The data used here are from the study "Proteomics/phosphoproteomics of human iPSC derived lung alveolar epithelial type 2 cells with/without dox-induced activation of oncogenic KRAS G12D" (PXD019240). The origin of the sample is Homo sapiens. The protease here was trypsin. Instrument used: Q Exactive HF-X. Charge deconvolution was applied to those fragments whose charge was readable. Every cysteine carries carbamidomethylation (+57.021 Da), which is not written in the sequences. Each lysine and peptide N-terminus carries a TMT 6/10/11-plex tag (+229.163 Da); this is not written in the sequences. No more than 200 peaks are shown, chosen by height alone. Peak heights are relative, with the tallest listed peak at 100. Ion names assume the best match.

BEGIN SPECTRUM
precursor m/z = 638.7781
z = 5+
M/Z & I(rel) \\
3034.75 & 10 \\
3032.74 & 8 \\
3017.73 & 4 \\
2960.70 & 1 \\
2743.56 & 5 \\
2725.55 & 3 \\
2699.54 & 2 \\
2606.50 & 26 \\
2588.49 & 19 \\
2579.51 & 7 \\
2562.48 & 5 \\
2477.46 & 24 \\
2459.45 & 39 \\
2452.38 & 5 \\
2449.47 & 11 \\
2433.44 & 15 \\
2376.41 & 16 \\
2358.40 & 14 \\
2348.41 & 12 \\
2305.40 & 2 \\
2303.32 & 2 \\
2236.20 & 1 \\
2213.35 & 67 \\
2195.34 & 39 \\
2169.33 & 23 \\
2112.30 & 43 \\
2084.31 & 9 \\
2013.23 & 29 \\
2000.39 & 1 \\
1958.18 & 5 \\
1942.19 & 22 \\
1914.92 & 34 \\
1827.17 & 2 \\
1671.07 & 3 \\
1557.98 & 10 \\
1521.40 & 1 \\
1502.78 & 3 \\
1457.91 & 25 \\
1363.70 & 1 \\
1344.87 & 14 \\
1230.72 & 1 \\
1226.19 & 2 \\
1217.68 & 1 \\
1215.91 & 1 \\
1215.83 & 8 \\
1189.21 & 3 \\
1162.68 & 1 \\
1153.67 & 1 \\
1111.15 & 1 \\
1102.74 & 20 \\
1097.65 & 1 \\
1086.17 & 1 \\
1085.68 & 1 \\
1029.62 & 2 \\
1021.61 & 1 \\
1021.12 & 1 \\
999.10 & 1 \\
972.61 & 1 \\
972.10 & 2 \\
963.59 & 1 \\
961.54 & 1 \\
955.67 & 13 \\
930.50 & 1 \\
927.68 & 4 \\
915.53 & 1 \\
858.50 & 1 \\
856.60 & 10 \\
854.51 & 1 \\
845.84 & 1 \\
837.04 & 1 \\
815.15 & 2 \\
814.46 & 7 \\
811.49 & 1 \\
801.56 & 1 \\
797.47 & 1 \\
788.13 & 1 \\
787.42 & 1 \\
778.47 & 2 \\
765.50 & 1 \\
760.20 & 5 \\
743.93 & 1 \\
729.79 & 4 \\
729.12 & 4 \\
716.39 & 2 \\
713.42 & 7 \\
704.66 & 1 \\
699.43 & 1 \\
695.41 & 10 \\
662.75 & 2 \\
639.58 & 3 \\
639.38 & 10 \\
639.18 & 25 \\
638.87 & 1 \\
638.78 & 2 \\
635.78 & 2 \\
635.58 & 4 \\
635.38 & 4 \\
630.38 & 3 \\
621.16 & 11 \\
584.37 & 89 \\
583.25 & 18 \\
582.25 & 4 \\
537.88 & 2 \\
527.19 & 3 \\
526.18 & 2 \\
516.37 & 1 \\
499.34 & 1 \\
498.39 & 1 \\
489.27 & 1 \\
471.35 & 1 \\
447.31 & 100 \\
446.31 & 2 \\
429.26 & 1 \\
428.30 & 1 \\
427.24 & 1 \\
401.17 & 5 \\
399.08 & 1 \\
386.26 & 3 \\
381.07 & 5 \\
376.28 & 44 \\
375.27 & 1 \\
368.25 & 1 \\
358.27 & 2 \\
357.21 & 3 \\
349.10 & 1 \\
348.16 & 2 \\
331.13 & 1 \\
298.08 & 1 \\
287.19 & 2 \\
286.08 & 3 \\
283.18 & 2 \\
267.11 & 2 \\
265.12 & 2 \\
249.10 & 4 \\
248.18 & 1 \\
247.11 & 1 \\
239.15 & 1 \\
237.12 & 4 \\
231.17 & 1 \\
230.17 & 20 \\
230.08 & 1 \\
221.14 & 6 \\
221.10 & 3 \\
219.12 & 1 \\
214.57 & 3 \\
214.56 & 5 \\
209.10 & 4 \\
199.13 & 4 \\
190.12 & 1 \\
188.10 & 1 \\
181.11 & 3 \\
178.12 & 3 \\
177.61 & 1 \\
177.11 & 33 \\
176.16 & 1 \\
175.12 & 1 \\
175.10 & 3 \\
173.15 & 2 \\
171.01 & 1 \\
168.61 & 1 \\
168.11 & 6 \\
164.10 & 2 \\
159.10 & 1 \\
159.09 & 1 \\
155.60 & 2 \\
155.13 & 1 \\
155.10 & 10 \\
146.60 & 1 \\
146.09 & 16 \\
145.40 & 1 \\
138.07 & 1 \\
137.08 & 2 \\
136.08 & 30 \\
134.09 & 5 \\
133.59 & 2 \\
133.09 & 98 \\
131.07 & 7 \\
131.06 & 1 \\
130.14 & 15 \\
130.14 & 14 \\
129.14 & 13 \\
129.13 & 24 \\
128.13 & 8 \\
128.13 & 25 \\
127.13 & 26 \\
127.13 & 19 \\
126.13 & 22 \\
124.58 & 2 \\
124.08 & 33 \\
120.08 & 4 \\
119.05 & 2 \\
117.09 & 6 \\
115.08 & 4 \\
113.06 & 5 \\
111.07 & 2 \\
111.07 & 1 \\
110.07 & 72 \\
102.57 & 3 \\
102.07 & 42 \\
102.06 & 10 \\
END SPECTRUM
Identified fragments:
y1	376.28
y2	447.31
y3	584.37
y4	713.42
y4 2+	357.21
y5	814.46
y6 2+	489.27
y10	1363.70
b1	287.19
b2	386.26
b3	499.34
b4	856.60
b5	955.67
b6	1102.74
b7	1215.83
b8	1344.87
b10	1557.98
b11	1671.07
b12	1827.17
b13	1942.19
b14	2013.23
b15	2112.30
b16	2213.35
b17	2376.41
b18	2477.46
b19	2606.50
b20	2743.56
y4-H2O	695.41
y11-NH3	1502.78
b2-H2O	368.25
b16-H2O	2195.34
b17-H2O	2358.40
b18-H2O	2459.45
b18-NH3 2+	1230.72
b19-H2O	2588.49
b20-H2O	2725.55
a2	358.27
a3	471.35
a5	927.68
a15	2084.31
a17	2348.41
a18	2449.47
precursor-NH3 5+	635.38
precursor 5+	638.78
int HA-CO	181.11
int HA	209.10
int TY-CO	237.12
int TY-H2O	247.11
int EH-H2O	249.10
int TY	265.12
int EH	267.11
immonium E	102.06
immonium H	110.07
immonium F	120.08
immonium Y	136.08
whole tag	230.17
reporter	126.13
reporter	127.13
reporter	127.13
reporter	128.13
reporter	128.13
reporter	129.13
reporter	129.14
reporter	130.14
reporter	130.14
immonium H isotope	111.07
immonium Y isotope	137.08
whole tag isotope	231.17
precursor-NH3 5+ isotope	635.58
precursor-NH3 5+ 2nd isotope	635.78
Match: GVLKVFLENVIRDAVTYTEHAK
Est. probability: 0.99
Mods: only the fixed ones
Elemental formula: C138[13C]12H244N33[15N]3O39
Theoretical neutral mass: 3188.8530 Da
Share of listed intensity explained: 63%
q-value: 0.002
Protein: Histone H4 (H4C1, P62805)
Taxon: Homo sapiens
Observed mass: 3188.854 Da
Residues the ladder does not order: N9-V10